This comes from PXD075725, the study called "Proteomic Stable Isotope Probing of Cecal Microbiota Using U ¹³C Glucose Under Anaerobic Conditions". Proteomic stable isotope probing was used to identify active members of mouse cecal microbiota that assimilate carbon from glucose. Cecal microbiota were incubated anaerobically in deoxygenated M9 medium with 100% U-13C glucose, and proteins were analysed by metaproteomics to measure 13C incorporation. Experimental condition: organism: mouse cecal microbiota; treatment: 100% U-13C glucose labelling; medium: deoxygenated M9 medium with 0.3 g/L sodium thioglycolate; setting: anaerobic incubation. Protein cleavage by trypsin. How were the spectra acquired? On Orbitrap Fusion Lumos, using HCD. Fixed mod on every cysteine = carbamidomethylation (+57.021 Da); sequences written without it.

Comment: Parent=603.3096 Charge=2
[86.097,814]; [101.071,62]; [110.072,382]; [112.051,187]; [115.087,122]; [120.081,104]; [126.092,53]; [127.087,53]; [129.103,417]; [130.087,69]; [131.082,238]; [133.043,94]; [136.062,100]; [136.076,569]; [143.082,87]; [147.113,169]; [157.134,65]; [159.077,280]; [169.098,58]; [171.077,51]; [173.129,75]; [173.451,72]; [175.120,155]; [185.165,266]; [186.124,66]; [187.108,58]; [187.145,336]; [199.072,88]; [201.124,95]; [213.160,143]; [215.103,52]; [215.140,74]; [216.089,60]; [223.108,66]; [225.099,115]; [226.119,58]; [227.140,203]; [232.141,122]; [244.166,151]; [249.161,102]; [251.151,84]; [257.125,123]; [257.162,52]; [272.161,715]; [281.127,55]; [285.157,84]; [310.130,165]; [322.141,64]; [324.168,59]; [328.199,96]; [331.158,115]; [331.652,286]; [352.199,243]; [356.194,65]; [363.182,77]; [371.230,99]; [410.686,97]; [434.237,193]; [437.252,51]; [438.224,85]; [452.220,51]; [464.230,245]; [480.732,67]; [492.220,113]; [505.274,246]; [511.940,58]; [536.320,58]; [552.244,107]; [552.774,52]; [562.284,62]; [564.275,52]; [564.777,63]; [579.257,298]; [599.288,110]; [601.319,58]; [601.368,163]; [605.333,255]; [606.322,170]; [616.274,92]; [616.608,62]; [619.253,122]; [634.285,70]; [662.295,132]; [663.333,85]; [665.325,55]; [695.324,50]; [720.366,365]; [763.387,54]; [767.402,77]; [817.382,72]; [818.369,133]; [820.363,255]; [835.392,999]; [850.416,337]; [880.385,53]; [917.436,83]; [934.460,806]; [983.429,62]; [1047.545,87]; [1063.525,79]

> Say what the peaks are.
175.120 -> y1, 434.237 -> y4, 505.274 -> y5, 606.322 -> y6, 720.366 -> y7, 835.392 -> y8, 934.460 -> y9, 1047.545 -> y10, 159.077 -> b2, 272.161 -> b3, 371.230 -> b4, 817.382 -> y8-H2O, 818.369 -> y8-NH3, 917.436 -> y9-NH3, 131.082 -> a2, 244.166 -> a3, 86.097 -> Imm-L/I

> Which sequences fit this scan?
{"SAIVDNTAGTTR": "near certain"}

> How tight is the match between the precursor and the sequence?
From the calculated m/z, 603.3097, an error of -0.1 ppm follows.